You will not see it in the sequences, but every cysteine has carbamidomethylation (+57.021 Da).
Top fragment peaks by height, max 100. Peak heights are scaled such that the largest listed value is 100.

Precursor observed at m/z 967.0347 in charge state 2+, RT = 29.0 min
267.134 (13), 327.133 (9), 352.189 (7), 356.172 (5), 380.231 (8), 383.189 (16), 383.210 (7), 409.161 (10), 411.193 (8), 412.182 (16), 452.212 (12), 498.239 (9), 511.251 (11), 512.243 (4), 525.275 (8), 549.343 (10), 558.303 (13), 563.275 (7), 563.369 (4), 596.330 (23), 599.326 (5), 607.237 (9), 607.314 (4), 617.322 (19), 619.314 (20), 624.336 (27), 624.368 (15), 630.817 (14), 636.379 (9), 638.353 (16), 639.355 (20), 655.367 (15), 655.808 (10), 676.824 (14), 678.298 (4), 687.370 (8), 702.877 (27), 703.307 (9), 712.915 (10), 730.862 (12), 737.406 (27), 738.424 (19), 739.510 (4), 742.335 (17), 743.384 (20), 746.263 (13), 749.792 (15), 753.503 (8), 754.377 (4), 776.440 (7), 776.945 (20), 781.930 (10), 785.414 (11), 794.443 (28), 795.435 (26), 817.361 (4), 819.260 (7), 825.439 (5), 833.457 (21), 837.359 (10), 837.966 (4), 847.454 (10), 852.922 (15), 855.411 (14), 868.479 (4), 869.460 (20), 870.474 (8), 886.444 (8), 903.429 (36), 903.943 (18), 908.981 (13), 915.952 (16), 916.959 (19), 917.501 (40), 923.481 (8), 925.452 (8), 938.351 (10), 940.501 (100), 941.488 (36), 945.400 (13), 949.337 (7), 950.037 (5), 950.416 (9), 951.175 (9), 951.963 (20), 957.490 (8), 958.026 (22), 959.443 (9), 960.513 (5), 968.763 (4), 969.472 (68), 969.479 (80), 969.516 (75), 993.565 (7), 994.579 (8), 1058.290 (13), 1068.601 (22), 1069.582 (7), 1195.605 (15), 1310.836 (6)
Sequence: VPANEIIGAKPGEVFVHR, 99%
PTMs: none; Error: -1.7 ppm; Residues the ladder does not order: P2-A3, P11-R18
Identified fragments: 940.501 is y8, 1068.601 is y9, 655.367 is y12^2, 776.440 is y14^2, 833.457 is y15^2, 917.501 is y17^2, 511.251 is b5, 624.336 is b6, 737.406 is b7, 794.443 is b8, 993.565 is b10, 825.439 is y7-H2O, 923.481 is y8-NH3, 908.981 is y17-NH3^2, 607.314 is b6-NH3, 847.454 is b9-H2O, 958.026 is parent-H2O^2, 412.182 is int. PANE, 638.353 is int. PANEII

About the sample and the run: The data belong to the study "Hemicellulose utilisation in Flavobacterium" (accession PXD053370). The sample is from Flavobacterium sp. F52. Sample details: material: whole cells; medium: minimal A medium with glucose. Proteins were subjected to digestion with trypsin. The instrument in this experiment was Orbitrap Fusion.